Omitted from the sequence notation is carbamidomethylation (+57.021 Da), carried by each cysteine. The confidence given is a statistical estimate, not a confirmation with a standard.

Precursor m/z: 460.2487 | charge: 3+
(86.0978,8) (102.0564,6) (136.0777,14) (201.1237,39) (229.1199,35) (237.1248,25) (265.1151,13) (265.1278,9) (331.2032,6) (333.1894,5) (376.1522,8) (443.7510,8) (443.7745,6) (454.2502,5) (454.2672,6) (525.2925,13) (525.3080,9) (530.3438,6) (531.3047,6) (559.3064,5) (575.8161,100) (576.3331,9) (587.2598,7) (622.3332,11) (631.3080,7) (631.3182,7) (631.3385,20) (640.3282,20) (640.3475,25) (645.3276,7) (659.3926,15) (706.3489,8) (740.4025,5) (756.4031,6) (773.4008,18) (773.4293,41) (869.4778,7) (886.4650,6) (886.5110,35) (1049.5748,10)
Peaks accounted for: 530.34 = y4, 659.39 = y5 +E, 773.43 = y6 +N, 886.51 = y7 +L, 1049.57 = y8 +Y, 525.29 = y8 2+, 575.82 = y9 2+ +T, 640.33 = y10 2+ +E, 229.12 = b2 +VE, 756.40 = y6-NH3, 869.48 = y7-NH3, 631.34 = y10-H2O 2+, 201.12 = a2, 454.25 = parent-H2O 3+, 86.10 = immonium L/I, 102.06 = immonium E, 136.08 = immonium Y
Sequence: VETYLNENLRK 0.99
Mods: none | Calculated mass: 1377.7252 Da | Precursor error: -0.7 ppm | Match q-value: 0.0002 | Source protein: Structural maintenance of chromosomes protein 3 (SMC3, Q9UQE7) | Protein positions: 828-838 | Precursor neutral mass: 1377.724 Da

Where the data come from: Source species: Homo sapiens. Recorded for this sample: strain: 414C2 induced pluripotent stem cell line; material: cells. Cleavage enzyme: trypsin. Analysis was carried out on TripleTOF 5600.